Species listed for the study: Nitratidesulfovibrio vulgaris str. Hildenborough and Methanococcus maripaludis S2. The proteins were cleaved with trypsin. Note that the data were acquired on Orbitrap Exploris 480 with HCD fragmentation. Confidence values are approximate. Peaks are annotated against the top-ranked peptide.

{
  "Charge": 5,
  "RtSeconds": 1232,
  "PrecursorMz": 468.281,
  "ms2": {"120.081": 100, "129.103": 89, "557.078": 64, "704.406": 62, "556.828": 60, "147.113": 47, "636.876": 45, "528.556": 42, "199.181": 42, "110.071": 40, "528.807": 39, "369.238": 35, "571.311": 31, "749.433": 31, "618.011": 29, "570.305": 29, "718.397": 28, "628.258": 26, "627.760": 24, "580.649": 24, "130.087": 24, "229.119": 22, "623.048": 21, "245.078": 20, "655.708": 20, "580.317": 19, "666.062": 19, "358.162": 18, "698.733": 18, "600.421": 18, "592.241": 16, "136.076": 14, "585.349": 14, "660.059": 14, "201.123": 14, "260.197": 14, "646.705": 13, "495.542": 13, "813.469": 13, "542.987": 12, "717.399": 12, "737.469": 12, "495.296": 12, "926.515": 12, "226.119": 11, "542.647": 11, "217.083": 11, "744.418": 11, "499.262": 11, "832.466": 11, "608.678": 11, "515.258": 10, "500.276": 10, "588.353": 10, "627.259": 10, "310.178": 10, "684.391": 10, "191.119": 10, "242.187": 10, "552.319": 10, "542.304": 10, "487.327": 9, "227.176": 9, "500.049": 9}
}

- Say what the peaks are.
  110.07: imm. H, 129.10: y(1)-H2O, 130.09: y(1)-NH3, 147.11: y(1), 199.18: a(2), 227.18: b(2), 242.19: y(2)-H2O, 260.20: y(2), 358.16: IDE internal, 369.24: y(6)^2+, 487.33: y(4), 585.35: y(15)^3+, 588.35: y(10)^2+, 623.05: y(16)^3+, 636.88: y(11)^2+, 655.71: b(17)^3+, 666.06: y(17)^3+, 704.41: y(18)^3+, 737.47: y(6), 749.43: y(13)^2+

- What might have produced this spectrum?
  IIDELKKPQPTISHHLNILK - near certain, 99%

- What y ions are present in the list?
  y1, y2, y4, y6, y10, y11, y13, y15, y16, y17 and y18.

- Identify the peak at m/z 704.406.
  m/z 704.406 corresponds to y(18)^3+, i.e. the last 18 residues (DELKKPQPTISHHLNILK), charge 3+.

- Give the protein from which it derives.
  ArsR family transcriptional regulator (MMP1442, Q6LXB0, Methanococcus maripaludis), residues 41 to 60.

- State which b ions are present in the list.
  b2 and b17.